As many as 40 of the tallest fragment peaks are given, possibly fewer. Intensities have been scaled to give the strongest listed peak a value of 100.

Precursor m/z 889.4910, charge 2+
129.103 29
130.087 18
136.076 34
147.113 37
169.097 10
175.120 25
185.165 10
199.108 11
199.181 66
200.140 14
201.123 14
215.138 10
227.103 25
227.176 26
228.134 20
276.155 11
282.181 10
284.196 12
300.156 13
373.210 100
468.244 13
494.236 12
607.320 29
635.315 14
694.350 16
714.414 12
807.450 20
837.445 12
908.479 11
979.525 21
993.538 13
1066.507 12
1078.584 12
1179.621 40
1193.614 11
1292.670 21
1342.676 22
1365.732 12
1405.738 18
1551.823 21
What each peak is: 373.210: y3, 199.181: a2, 1179.621: y11, 147.113: y1, 129.103: y1-H2O, 227.176: b2, 227.103: int PE, 979.525: y9, 1292.670: b13, 1551.823: y15, 130.087: y1-NH3, 201.123: int VT, 300.156: int IGE, 1365.732: y13, 837.445: y7, 1078.584: b11, 284.196: b3, 199.108: int PE-CO, 1193.614: b12, 908.479: y8, 276.155: y2
Proposed sequence: IIGESVTVAAHDVIPEK (confident)
Modifications: none
Bond coverage: 13 of 16
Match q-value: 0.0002
From protein: Guanyl-specific ribonuclease pgl-3 (pgl-3, G5EBV6)
Position in protein: 504-520
Precursor neutral mass: 1776.967 Da
Stretches of unproven order: S5-V6, T7-V8

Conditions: The study's record names Caenorhabditis elegans and Homo sapiens. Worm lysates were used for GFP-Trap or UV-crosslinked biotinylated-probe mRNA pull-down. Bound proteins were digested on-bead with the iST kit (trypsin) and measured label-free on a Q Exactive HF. Proteins were subjected to digestion with trypsin. Acquired on Q Exactive HF with HCD.